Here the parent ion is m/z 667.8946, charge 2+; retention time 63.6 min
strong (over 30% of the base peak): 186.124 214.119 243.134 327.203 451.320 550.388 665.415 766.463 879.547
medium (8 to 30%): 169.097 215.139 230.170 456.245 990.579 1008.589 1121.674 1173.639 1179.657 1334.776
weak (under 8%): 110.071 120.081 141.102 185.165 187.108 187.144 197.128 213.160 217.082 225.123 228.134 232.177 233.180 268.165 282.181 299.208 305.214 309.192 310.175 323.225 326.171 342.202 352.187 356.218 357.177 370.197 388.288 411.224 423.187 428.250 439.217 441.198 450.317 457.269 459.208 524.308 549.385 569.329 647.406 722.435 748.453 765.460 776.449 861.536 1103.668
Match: NVLELTDVK(tmtpro)
Confidence in the match: 99%
Modifications: a TMTpro tag on K9; Molecular formula: C53[13C]7H104N12[15N]2O19; Calculated monoisotopic mass: 1333.7778 Da; Mass error: -2.3 ppm; Explained intensity: 86%; Bonds covered: 7 of 8; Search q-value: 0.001; Stretches of unproven order: N1-V2
Assigned peaks: 451.320 is y1 | 550.388 is y2 | 665.415 is y3 | 766.463 is y4 | 879.547 is y5 | 1008.589 is y6 | 1121.674 is y7 | 214.119 is b2 | 327.203 is b3 | 456.245 is b4 | 569.329 is b5 | 647.406 is y3-H2O | 748.453 is y4-H2O | 861.536 is y5-H2O | 990.579 is y6-H2O | 1103.668 is y7-H2O | 309.192 is b3-H2O | 310.175 is b3-NH3 | 439.217 is b4-NH3 | 186.124 is a2 | 299.208 is a3 | 428.250 is a4 | 1334.776 is parent | 185.165 is internal-VL-CO | 187.144 is internal-LT-CO | 197.128 is internal-LT-H2O | 213.160 is internal-VL | 215.139 is internal-LT | 217.082 is internal-TD | 225.123 is internal-LE-H2O | 243.134 is internal-LE | 342.202 is internal-VLE | 356.218 is internal-LEL | 459.208 is internal-ELTD | 305.214 is tag ion

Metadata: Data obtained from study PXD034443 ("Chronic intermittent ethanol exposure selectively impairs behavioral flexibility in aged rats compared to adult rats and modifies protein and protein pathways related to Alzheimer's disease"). Organism(s): Rattus norvegicus. Sample conditions: material: hippocampus; time: young adult (8 weeks old at start); tmt mix: ethanol gavage and water gavage rats; fraction: 17. The digestion used trypsin. Spectra from Q Exactive HF.